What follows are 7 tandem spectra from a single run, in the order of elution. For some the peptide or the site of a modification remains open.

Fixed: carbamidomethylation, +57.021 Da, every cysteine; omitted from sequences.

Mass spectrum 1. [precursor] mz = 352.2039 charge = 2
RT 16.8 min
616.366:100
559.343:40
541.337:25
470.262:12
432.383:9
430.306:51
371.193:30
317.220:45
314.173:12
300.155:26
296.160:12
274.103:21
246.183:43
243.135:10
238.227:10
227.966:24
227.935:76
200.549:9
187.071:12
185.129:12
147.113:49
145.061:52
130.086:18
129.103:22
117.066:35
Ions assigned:
y1+: 147.113
y2+: 246.183
y3+: 317.220
y4+: 430.306
y5+: 559.343
y6+: 616.366
b2+: 145.061
b3+: 274.103
y1-H2O+: 129.103
y1-NH3+: 130.086
y5-H2O+: 541.337
a2+: 117.066
internal LA: 185.129
internal GE: 187.071
internal EL: 243.135
internal ELA-H2O: 296.160
internal GEL: 300.155
internal ELA: 314.173
internal GELA: 371.193
Peptide call: SGELAVK (very likely)
Error: +2.9 ppm

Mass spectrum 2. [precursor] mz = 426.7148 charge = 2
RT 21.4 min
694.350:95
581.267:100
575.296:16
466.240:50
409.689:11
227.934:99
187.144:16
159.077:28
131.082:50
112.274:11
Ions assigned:
y3+: 466.240
y4+: 581.267
y5+: 694.350
b2+: 159.077
a2+: 131.082
Peptide call: SALDQYR (likely)

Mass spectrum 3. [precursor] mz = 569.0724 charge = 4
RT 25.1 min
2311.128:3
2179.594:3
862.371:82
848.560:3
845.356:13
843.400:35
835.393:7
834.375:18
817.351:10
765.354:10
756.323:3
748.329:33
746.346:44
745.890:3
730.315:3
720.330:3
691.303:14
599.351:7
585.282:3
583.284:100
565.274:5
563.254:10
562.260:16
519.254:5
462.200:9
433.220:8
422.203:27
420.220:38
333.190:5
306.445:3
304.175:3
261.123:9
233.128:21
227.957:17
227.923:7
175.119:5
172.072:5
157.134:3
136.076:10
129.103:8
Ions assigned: none
Peptide call: no confident match
Several fragments fit a peptide of similar m/z: RFEEEGNPYYSSAR, charge 3, m/z 568.93; its peaks: y1+ 175.119, b2+ 304.175, y3+ 333.190, y4+ 420.220, b3+ 433.220, b4+ 562.260, y5+ 583.284, b5+ 691.303, y6+ 746.346, b6+ 748.329, y7+ 843.400, b7+ 862.371

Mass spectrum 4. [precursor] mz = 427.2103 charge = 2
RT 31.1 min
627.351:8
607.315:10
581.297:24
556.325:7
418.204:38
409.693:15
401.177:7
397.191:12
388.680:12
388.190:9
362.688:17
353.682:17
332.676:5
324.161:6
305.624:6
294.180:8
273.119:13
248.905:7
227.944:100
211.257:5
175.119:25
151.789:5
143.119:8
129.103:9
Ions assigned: none
Peptide call: unassigned

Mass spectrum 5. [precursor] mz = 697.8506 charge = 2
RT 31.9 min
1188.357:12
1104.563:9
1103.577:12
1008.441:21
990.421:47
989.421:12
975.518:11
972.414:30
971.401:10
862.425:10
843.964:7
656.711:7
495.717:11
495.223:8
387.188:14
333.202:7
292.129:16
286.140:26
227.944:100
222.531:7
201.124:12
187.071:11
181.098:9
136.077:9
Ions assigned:
y8+: 862.425
y9+: 975.518
y10+: 1103.577
b2+: 292.129
imm Y: 136.077
Peptide call: YQQLEEASASLR (likely)

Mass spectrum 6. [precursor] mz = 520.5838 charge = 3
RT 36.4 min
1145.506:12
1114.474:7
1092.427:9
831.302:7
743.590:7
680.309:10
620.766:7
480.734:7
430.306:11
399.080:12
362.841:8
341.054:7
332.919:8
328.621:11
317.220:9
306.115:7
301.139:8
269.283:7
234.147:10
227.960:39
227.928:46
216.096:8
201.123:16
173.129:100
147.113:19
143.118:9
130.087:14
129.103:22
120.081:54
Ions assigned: none
Peptide call: unassigned

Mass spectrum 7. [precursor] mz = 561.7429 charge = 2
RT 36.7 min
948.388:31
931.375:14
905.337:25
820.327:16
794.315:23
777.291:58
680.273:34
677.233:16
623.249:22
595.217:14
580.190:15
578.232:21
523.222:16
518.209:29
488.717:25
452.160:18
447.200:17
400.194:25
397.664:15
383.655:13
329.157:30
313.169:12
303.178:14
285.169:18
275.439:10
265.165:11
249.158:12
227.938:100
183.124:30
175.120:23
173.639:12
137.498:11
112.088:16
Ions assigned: none
Peptide call: no confident match

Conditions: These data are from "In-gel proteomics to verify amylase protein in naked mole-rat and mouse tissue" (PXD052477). The study covers Mus musculus and Heterocephalus glaber. Tissue homogenized in RIPA, SDS-PAGE, gel bands (22-65 kDa) excised, reduced, alkylated, trypsin digested, StageTip cleanup; nanoLC C18 on Orbitrap Exploris 480 with FAIMS (-40/-60 V), DDA top 12. Conditions of this sample: extract: in-gel tryptic digest. Digestion protease: trypsin. Fragmentation was carried out by HCD, with Orbitrap Exploris 480 as the instrument.